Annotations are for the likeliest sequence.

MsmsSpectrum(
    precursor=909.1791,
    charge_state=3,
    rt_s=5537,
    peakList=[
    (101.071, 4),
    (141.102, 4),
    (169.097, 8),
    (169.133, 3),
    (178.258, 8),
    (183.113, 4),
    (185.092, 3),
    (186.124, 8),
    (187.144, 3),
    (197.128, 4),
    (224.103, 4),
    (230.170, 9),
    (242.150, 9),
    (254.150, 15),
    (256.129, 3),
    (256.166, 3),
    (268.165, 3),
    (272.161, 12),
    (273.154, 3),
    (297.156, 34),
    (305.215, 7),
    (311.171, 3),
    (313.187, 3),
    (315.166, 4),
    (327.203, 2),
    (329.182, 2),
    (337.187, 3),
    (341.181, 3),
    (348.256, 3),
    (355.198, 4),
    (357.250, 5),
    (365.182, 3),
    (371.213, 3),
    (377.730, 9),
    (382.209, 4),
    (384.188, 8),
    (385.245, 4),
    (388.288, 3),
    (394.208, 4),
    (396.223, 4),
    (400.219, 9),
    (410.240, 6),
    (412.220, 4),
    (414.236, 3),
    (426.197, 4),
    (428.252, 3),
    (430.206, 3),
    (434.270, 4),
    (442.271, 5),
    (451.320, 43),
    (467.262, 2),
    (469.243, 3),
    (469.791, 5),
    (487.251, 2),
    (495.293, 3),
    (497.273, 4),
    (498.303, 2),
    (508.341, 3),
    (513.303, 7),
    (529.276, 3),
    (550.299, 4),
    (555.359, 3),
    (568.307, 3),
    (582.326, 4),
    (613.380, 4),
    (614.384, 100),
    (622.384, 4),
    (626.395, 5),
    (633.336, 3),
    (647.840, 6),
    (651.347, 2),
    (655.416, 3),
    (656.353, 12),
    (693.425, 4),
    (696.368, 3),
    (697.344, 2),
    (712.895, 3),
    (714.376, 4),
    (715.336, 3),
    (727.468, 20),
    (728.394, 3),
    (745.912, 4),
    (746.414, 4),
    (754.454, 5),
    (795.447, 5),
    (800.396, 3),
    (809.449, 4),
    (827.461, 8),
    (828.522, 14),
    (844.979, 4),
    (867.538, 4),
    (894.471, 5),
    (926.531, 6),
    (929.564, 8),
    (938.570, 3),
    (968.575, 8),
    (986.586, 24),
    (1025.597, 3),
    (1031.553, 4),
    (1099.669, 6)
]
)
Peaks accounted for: 451.320: y(1) +K(+304.21); 614.384: y(2) +Y; 727.468: y(3) +I; 828.522: y(4) +T; 929.564: y(5) +T; 986.586: y(6) +G; 1099.669: y(7) +L; 272.161: b(3) +ISA; 385.245: b(4) +L; 513.303: b(5) +Q; 728.394: b(8) +SAG; 827.461: b(9) +V; 926.531: b(10) +V; 1025.597: b(11) +V; 968.575: y(6)-H2O; 183.113: b(2)-H2O; 254.150: b(3)-H2O; 495.293: b(5)-H2O; 582.326: b(6)-H2O; 809.449: b(9)-H2O; 357.250: a(4); 141.102: internal-PA-CO; 169.097: internal-PA; 185.092: internal-SP; 242.150: internal-LQ; 256.129: internal-SPA; 256.166: internal-GVV; 297.156: internal-PAQ; 311.171: internal-LQS-H2O; 313.187: internal-ALQ; 315.166: internal-SAGV; 327.203: internal-AGVV; 329.182: internal-LQS; 384.188: internal-SPAQ; 400.219: internal-SALQ; 410.240: internal-PAQL; 467.262: internal-PAQLG; 568.307: internal-PAQLGT; 101.071: Imm-Q; 305.215: whole tag
Assignment: ISALQSAGVVVSMSPAQLGTTIYK(+304.21)
Conf.: 99%
Elemental formula: C115[13C]7H206N28[15N]2O37S
Error: +3.6 ppm
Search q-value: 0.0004
Source protein: Succinate--CoA ligase [ADP/GDP-forming] subunit alpha, mitochondrial (Suclg1, Q9WUM5)
Location: 315-338
Protein's organism: Mus musculus
Neutral mass: 2724.515 Da
Order not shown by the fragments: I1-A3, S6-G8, S12-Q17

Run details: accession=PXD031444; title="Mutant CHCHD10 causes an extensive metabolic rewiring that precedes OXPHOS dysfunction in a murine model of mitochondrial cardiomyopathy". Source species: Mus musculus. Recorded for this sample: material: heart. Protein cleavage by trypsin. The fragmentation method was HCD, and the measurements were made on Orbitrap Fusion Lumos.